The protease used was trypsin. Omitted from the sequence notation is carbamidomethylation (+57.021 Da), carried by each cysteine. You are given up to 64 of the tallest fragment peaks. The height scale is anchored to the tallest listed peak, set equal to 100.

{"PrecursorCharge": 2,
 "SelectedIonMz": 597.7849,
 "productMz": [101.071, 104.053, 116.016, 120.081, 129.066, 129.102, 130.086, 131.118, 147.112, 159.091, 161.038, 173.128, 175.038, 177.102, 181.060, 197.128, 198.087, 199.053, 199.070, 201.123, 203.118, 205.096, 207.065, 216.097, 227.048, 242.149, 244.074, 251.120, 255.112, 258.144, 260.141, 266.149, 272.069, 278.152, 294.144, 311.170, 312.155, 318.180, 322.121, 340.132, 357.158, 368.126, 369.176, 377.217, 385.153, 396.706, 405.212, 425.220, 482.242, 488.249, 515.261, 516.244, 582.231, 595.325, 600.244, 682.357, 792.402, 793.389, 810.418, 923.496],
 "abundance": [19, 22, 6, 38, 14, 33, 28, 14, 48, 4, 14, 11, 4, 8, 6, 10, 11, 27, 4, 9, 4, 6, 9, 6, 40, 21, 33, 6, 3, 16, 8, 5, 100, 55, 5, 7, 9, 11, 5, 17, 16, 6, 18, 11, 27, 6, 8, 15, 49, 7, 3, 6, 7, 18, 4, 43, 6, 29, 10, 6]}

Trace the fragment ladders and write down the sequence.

Converting the precursor at m/z 597.7849 (2+) to neutral mass gives 1193.555 Da.

y ladder from the C-terminus, baseline water + proton = 19.018:
y1 147.112: +128.094 = K
y2 278.152: +131.040 = M
y3 425.220: +147.068 = F
y4 482.242: +57.022 = G
y5 595.325: +113.083 = L/I
y6 682.357: +87.032 = S
y7 810.418: +128.061 = Q
y8 923.496: +113.078 = L/I
Spacing between the final y ion and MH+: 271.07 = an unassigned stretch

The b-ion series, read from the N-terminus, with a start of 1.007 (one proton):
b? 272.069: +271.062 = an unassigned stretch
b? 385.153: +113.084 = L/I
b? 600.244: +215.091 = a mass that would fit N + T, or Q + S

These singly charged ions give only part of the sequence: <271.062>LQSLGFMK. L = Leu or Ile.

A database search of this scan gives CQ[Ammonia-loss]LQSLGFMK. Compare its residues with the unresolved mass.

C[Carbamidomethyl]Q[Ammonia-loss] accounts for the 271.062 gap (calc. 271.063).
The peptide's calculated mass is 1193.557 Da.

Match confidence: good
Peak identities: 147.112 y1, 278.152 y2, 425.220 y3, 482.242 y4, 595.325 y5, 682.357 y6, 810.418 y7, 923.496 y8, 272.069 b2, 385.153 b3, 600.244 b5, 129.102 y1-18, 130.086 y1-17, 260.141 y2-18, 792.402 y7-18, 793.389 y7-17, 396.706 y7-18(2+), 368.126 b3-17, 582.231 b5-18, 244.074 a2, 357.158 a3, 173.128 internal SL-28, 177.102 internal GF-28, 198.087 internal QS-18, 201.123 internal SL, 205.096 internal GF, 216.097 internal QS, 242.149 internal LQ, 258.144 internal SLG, 318.180 internal LGF, 405.212 internal SLGF, 101.071 Imm-Q, 104.053 Imm-M, 120.081 Imm-F